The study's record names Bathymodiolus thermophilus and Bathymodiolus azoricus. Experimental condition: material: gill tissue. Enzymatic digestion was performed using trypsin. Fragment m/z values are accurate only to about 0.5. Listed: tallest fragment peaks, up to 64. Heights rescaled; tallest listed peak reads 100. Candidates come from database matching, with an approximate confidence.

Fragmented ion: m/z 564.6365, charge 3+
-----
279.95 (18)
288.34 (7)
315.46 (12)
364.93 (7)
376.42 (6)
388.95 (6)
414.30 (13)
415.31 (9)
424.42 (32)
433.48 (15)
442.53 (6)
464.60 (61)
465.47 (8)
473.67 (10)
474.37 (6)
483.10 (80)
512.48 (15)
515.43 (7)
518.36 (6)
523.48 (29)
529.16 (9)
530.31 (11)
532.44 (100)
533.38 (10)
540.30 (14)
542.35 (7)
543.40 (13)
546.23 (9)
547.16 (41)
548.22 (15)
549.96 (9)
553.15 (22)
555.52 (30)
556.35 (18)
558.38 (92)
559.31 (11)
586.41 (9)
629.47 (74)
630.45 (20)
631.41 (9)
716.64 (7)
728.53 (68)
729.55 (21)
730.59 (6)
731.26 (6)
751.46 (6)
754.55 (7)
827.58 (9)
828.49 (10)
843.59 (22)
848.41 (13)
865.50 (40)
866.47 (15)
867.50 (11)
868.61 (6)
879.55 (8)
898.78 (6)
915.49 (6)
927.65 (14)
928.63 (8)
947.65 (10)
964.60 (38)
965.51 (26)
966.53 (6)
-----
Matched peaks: y6 = 558.38, y6^2 = 279.95, y7 = 629.47, y7^2 = 315.46, y8 = 728.53, y8^2 = 364.93, y9 = 827.58, y9^2 = 414.30, b5 = 530.31, b8 = 865.50, b8^2 = 433.48, b9 = 964.60, b9^2 = 483.10, b10^2 = 532.44, b14^2 = 716.64, b8-H2O^2 = 424.42, b10-H2O^2 = 523.48, y6 M+1 = 559.31, y7 M+1 = 630.45, y8 M+1 = 729.55, b8 M+1 = 866.47, b9 M+1 = 965.51
Peptide: VNTSQYTAVVAPSLGGK
Estimated confidence: 90%
Close rivals: none found
Mods: none; Theoretical neutral mass: 1690.8890 Da; Precursor mass error: -0.8 ppm; Intensity explained: 59%; Bond coverage: 6 of 16; Stretches of unproven order: V1-Q5, Y6-A8, P12-L14, G15-K17